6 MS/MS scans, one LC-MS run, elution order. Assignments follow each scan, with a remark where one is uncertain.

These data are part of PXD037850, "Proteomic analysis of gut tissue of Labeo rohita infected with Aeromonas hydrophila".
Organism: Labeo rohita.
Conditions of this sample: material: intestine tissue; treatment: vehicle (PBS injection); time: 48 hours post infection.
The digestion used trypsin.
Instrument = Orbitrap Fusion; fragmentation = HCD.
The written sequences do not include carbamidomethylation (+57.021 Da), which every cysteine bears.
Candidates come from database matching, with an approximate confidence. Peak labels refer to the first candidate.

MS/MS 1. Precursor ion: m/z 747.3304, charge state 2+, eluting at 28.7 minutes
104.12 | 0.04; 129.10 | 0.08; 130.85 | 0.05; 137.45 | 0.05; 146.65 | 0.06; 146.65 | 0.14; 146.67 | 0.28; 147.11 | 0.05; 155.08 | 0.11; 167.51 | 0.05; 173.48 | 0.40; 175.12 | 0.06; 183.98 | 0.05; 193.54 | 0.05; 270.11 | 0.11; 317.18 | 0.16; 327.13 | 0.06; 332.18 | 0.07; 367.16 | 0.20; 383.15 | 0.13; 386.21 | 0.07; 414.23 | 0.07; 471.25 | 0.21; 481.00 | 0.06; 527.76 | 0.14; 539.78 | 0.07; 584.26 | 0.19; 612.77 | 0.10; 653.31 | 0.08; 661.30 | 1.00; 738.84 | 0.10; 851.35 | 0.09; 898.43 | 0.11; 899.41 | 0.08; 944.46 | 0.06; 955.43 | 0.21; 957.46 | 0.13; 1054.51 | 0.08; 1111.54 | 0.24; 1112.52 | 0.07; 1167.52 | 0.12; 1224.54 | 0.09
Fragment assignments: 129.10 (y1-H2O), 147.11 (y1), 155.08 (PG internal), 270.11 (b3), 317.18 (y3), 327.13 (b4), 367.16 (DPGP internal), 383.15 (DGPP(+15.99) internal), 414.23 (y4), 471.25 (y5), 584.26 (y13^2+), 612.77 (y14^2+), 661.30 (y15^2+), 955.43 (y11), 1167.52 (y13), 1224.54 (y14)
Potential peptides: {"GDPGPDGPAGSDGPP(+15.99)GK": "fair, 75%"}

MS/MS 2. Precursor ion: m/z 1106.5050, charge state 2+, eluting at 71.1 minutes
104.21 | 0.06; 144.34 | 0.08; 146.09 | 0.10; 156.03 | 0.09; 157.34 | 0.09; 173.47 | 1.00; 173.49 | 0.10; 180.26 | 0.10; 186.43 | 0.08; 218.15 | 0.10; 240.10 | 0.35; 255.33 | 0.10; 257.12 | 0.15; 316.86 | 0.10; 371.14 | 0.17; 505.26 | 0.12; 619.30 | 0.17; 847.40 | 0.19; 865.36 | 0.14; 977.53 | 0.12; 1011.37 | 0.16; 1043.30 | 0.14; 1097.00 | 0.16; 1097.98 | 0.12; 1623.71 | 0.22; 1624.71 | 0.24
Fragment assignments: 240.10 (b2-NH3), 257.12 (b2), 371.14 (b3-NH3), 505.26 (y5), 619.30 (y6), 847.40 (y8), 1097.00 (p-H2O^2+), 1623.71 (y14), 1624.71 (y14 13C)
Potential peptides: {"QQMLSPNECYILDNGVDSK selected as M+1": "fair, 80%", "QQMLSPN(+0.98)ECYILDNGVDSK": "speculative, 10%"}

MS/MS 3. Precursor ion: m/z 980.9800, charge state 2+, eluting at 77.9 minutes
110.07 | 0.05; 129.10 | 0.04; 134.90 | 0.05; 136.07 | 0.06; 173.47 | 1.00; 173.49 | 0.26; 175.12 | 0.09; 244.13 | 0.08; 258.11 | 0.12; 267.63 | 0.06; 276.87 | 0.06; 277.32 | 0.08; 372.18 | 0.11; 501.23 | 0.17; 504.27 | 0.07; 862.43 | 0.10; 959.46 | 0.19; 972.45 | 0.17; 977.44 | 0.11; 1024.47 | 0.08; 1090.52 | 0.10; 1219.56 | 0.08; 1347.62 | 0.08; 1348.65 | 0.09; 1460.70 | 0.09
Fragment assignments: 175.12 (y1), 244.13 (b2), 372.18 (b3), 501.23 (b4), 504.27 (y4), 972.45 (p-NH3^2+), 977.44 (y8), 1090.52 (y9), 1219.56 (y10), 1347.62 (y11), 1460.70 (y12)
Potential peptides: {"(+43.01)-SLQEIQELDKDDESLR": "good, 85%"}
Precursor mass error: +3.5 ppm

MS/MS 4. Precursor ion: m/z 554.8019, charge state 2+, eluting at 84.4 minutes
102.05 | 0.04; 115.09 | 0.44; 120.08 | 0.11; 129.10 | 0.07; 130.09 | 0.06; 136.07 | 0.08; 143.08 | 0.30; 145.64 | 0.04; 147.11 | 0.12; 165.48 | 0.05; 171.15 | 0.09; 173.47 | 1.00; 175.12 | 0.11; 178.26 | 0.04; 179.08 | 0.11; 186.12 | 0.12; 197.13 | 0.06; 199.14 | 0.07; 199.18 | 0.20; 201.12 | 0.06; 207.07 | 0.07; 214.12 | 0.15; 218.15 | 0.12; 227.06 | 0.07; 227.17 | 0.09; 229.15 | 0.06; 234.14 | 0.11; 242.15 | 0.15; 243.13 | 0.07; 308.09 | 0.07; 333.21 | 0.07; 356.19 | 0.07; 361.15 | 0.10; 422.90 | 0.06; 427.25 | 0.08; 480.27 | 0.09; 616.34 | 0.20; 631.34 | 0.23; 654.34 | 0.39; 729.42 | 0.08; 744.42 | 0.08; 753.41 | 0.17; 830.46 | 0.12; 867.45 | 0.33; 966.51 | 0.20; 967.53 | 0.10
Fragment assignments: 115.09 (a1), 120.08 (imm(F)), 129.10 (y1-H2O), 130.09 (y1-NH3), 143.08 (b1), 147.11 (y1), 186.12 (VN-CO internal), 214.12 (VN internal), 234.14 (y2), 242.15 (b2), 333.21 (y3), 356.19 (b3), 480.27 (y4), 654.34 (y6), 753.41 (y7), 867.45 (y8), 966.51 (y9)
Potential peptides: {"(+43.01)-VVNVSSFVSK": "good, 85%"}
Precursor mass error: -2.9 ppm

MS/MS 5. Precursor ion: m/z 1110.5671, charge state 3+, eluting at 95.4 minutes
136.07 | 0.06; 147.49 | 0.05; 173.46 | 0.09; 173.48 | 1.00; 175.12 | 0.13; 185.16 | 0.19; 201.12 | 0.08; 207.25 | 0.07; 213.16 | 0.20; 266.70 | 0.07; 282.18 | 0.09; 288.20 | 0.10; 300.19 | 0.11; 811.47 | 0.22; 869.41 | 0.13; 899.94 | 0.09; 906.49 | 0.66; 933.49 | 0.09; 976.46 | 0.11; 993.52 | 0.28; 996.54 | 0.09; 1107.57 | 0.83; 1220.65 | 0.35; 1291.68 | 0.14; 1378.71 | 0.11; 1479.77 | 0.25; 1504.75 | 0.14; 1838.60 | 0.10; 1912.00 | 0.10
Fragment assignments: 136.07 (imm(Y)), 175.12 (y1), 185.16 (a2), 201.12 (LS internal), 213.16 (b2), 282.18 (b3-H2O), 288.20 (y2), 300.19 (b3), 906.49 (y8), 993.52 (y9), 1107.57 (y10), 1220.65 (y11), 1291.68 (y12), 1378.71 (y13), 1479.77 (y14)
Potential peptides: {"VLSFSSVSDVHSQFESLTSAINSPSASYILR selected as M+1": "good, 90%"}

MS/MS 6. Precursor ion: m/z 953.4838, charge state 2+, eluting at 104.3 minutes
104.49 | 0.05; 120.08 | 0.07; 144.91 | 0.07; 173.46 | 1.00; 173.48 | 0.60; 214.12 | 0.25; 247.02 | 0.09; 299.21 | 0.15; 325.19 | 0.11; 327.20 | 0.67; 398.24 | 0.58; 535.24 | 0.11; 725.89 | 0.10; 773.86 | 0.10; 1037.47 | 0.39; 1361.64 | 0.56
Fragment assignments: 120.08 (imm(F)), 214.12 (b2), 299.21 (a3), 325.19 (PNL internal), 327.20 (b3), 398.24 (b4), 1037.47 (y9), 1361.64 (y12)
Potential peptides: {"(+43.01)-LGLAFPNLPYLEDGDTK": "tentative, 40%"}